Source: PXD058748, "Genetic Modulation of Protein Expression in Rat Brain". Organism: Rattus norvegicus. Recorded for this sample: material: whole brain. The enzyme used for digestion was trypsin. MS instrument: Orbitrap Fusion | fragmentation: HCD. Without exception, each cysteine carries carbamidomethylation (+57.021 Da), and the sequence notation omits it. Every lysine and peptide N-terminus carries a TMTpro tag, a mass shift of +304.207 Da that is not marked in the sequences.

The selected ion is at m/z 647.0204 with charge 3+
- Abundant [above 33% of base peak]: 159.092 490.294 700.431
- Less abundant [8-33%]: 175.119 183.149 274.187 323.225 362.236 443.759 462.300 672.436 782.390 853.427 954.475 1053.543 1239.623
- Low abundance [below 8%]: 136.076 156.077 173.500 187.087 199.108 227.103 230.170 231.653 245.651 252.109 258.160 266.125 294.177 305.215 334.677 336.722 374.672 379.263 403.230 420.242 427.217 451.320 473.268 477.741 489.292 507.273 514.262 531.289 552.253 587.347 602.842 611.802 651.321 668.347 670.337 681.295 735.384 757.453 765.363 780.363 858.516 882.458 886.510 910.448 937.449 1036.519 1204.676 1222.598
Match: GQPIWVTANHQEVR
Probability correct: 0.99
Mods: only the fixed ones
Chemical formula: C80[13C]7H136N24[15N]2O24
Calculated mass: 1938.0396 Da
Precursor mass error: -0.1 ppm
Matched intensity: 72%
Neutral mass: 1938.039 Da
Peak assignments:
- b(2), 490.29
- imm(W), 159.09
- b(4), 700.43
- y(8), 954.48
- y(10), 1239.62
- y(9), 1053.54
- y(2), 274.19
- a(4), 672.44
- b(1), 362.24
- y(7), 853.43
- y(1), 175.12
- a(2), 462.30
- y(6), 782.39
- y(4), 531.29
- y(5), 668.35
- b(5), 886.51
- b(3), 587.35
- y(8)(2+), 477.74
- intact tag, 305.22
- y(5)(2+), 334.68
- y(8)-NH3, 937.45
- y(3), 403.23
- y(6)-NH3, 765.36
- y(9)-NH3, 1036.52
- a(5), 858.52
- NH internal, 252.11
- HQ internal, 266.13
- y(10)-NH3, 1222.60
- y(5)-NH3, 651.32
- y(7)(2+), 427.22
- y(10)-NH3(2+), 611.80
- b(2)-NH3, 473.27
- y(4)-NH3, 514.26